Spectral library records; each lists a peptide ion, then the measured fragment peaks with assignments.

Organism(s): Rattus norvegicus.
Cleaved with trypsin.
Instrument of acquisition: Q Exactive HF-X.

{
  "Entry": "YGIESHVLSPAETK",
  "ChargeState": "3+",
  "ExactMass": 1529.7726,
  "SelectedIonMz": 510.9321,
  "peaks": [[545.290,1000,"y5"],[745.410,991,"y7"],[248.160,950,"y2"],[632.320,759,"y6"],[684.360,625,"y13++"],[844.470,580,"y8"],[221.090,456,"b2"],[623.310,421],[496.250,376],[491.270,366,"y9++"],[298.140,348,"int PAE"],[359.190,328,"y3-H2O"],[225.100,316],[524.240,291],[534.790,277,"y10++"],[324.170,270],[546.300,266],[237.130,261],[566.290,245],[354.140,237,"int ESH"],[595.320,233],[209.140,228],[736.400,212],[675.370,210,"y13-H2O++"],[823.430,209],[590.300,205,"y11-H2O++"],[336.130,195,"int ESH-H2O"],[506.240,190],[377.200,187,"y3"],[762.420,178],[344.160,173,"b6++"],[274.190,173],[527.280,164,"y5-H2O"],[230.150,163,"y2-H2O"],[687.310,161,"b6"],[453.210,160,"int ESHV"],[215.140,143],[981.540,141,"y9"],[385.170,141,"int SPAE"],[805.420,140]]
}
ID confidence: 99%

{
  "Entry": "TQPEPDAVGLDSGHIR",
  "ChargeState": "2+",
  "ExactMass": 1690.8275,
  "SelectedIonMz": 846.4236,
  "peaks": [[1236.630,1000,"y12"],[854.450,793,"y8"],[230.110,737,"b2"],[1462.730,605,"y14"],[618.820,598,"y12++"],[227.100,553,"int PE"],[569.320,535,"y5"],[284.120,350],[1024.550,337,"y10"],[953.510,245,"y9"],[731.870,207,"y14++"],[684.340,169,"y6"],[213.090,167,"b2-NH3"],[355.200,148],[383.190,147,"int PDAV"],[1139.580,90,"y11"],[510.220,90,"int PEPDA"],[797.420,88,"y7"],[439.180,86,"b4-NH3"],[609.290,85,"int PEPDAV"],[214.070,69],[202.120,68,"a2"],[212.100,62,"b2-H2O"],[231.120,62],[395.160,58],[610.310,58,"y12-NH3++"],[288.200,55,"y2"],[581.290,49],[837.420,46,"p-H2O++"],[1365.670,46,"y13"],[609.810,46,"y12-H2O++"],[683.340,45,"y13++"],[228.110,44],[668.320,43],[512.780,42,"y10++"],[482.280,42,"y4"],[713.850,40],[373.210,39],[674.340,38,"y13-H2O++"],[1219.620,37,"y12-NH3"]]
}
ID confidence: 99%

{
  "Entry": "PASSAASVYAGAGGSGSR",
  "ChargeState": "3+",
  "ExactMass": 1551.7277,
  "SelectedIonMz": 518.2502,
  "peaks": [[299.060,1000],[648.310,932,"y8"],[433.740,793],[520.250,781,"y6"],[387.670,515],[769.420,501],[719.340,434,"y9"],[235.110,380,"int YA"],[554.250,378,"b7-H2O"],[244.170,355],[653.330,303,"b8-H2O"],[355.670,276],[385.210,229],[415.040,224],[463.220,218,"y5"],[637.270,192],[344.980,188],[591.280,177,"y7"],[485.230,176,"b6"],[882.410,171,"y10"],[572.270,157,"b7"],[359.030,140],[281.050,138],[327.170,135],[207.110,116],[564.280,113],[429.250,112],[671.340,112,"b8"],[414.200,111,"b5"],[396.180,109],[834.400,104,"b9"],[400.160,100],[486.710,99],[522.240,97],[256.130,97,"b3"],[923.480,92],[710.320,91],[226.150,89],[253.090,85],[292.130,85,"int YAG"]]
}
ID confidence: 99%

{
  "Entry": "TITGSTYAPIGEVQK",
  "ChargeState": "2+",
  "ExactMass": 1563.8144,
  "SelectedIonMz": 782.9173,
  "peaks": [[770.440,1000,"y7"],[215.140,459,"b2"],[841.480,424,"y8"],[560.310,327,"y5"],[1004.540,238,"y9"],[397.210,229,"int PIGE"],[1350.680,180,"y13"],[374.240,165,"y3"],[496.280,152,"int PIGEV"],[228.130,150],[1249.640,132,"y12"],[311.130,124],[1105.590,115,"y10"],[228.100,114,"int TGS-H2O"],[275.170,109,"y2"],[214.200,106],[624.340,103],[329.140,100],[258.140,94,"y2-NH3"],[211.140,91],[200.140,85],[545.240,83],[316.190,82,"b3"],[561.300,78],[563.240,78],[246.110,66,"int TGS"],[567.310,60],[257.160,58,"y2-H2O"],[640.340,54],[1192.610,52,"y11"],[355.200,50,"b4-H2O"],[265.120,49,"int TY"],[298.180,48,"b3-H2O"],[503.280,45,"y4"],[379.200,45],[286.140,45,"int GEV"],[1314.660,44],[216.140,43],[492.210,42],[240.130,42]]
}
ID confidence: 99%

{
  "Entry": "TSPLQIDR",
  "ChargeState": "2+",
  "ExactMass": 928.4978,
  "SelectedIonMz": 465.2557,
  "peaks": [[531.290,1000,"y4"],[741.420,900,"y6"],[644.370,672,"y5"],[371.220,543,"y6++"],[403.230,279,"y3"],[211.140,227],[339.200,182],[475.260,150],[514.260,136,"y4-NH3"],[513.280,111,"y4-H2O"],[604.300,102],[705.350,89],[290.150,64,"y2"],[273.120,53,"y2-NH3"],[434.230,51],[242.150,50,"int LQ"],[362.700,48,"y6-NH3++"],[857.450,42],[579.190,38],[288.200,38],[231.040,37],[201.120,36],[522.320,35],[828.460,35,"y7"],[247.590,35],[654.360,34],[644.250,32],[567.310,31],[330.090,30],[240.130,29],[586.290,29],[425.260,29],[322.690,28,"y5++"],[263.110,28],[280.170,27],[308.090,27],[231.100,26],[452.290,26,"int PLQI"],[724.400,26,"y6-NH3"],[302.200,25]]
}
ID confidence: 99%

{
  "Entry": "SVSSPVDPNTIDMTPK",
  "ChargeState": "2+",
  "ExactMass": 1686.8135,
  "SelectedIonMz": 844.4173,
  "peaks": [[1016.510,1000,"y9"],[312.150,775],[244.170,444,"y2"],[1131.540,369,"y10"],[1327.650,364,"y12"],[256.130,325,"b3-H2O"],[664.340,246,"y12++"],[541.260,204,"int PNTID"],[591.280,202,"y5"],[664.830,201],[343.160,191,"b4-H2O"],[345.210,178,"y3"],[313.160,159],[399.190,145,"int SPVD"],[476.260,143,"y4"],[213.800,131],[339.170,127],[274.140,125,"b3"],[357.180,121],[1230.590,119,"y11"],[755.330,103],[258.110,102],[826.480,97],[523.250,96,"int PVDPN"],[229.120,95,"int ID"],[852.400,90],[458.240,89,"y4-H2O"],[254.110,79],[773.340,78],[440.210,76,"b5-H2O"],[805.410,76,"y7"],[295.140,74],[656.290,74],[212.100,73],[325.150,73],[226.160,71],[201.120,69],[284.160,68,"int SPV"],[508.760,68,"y9++"],[998.490,67,"y9-H2O"]]
}
ID confidence: 99%